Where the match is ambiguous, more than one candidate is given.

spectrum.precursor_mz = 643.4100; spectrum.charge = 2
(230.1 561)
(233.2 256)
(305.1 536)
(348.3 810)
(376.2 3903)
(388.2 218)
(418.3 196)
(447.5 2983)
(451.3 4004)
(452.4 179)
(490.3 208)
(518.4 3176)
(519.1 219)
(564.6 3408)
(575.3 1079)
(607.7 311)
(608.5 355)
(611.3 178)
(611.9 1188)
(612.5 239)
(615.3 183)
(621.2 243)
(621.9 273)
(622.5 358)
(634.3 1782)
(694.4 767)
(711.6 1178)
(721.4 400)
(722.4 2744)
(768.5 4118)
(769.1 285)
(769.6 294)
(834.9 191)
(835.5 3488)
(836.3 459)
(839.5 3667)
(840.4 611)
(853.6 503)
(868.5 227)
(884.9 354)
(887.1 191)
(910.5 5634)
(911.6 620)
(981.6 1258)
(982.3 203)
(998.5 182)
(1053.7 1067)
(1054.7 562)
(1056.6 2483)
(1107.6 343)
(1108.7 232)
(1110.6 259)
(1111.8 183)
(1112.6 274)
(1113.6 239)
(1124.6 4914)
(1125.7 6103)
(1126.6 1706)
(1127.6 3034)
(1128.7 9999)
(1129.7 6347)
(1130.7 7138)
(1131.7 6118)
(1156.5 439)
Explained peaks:
y1: 451.3
y4: 768.5
y5: 839.5
y6: 910.5
b1: 376.2
b3: 518.4
b6: 835.5
a1: 348.3
a3: 490.3
b2 or y6-NH3^2+: 447.5
prec-H2O^2+: 634.3
y1 M+1: 452.4
b6 M+1: 836.3
y5 M+1: 840.4
y6 M+1: 911.6
Top candidate: (tmtpro)-AAAFVAK(tmtpro) [good]
Modifications: a TMTpro tag on the N-terminus and a TMTpro tag on K7; Theoretical neutral mass: 1284.8051 Da; Precursor error: +0.3 ppm; Explained intensity: 34%; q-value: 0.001; Source protein: ATP-dependent RNA helicase DHX58 (Dhx58, Q99J87); Position in protein: 33-39; Protein's organism: Mus musculus; Precursor neutral mass: 1284.805 Da

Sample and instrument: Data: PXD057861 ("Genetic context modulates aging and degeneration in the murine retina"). Taxon: Mus musculus. Sample conditions: material: retina; mixed conditions: nine mouse strains at 4, 12 and 18 months, both sexes, plus pooled carrier channel. Protein cleavage by trypsin. The instrument was Orbitrap Eclipse, and the fragmentation method was CID. Fragment m/z values are accurate only to about 0.5.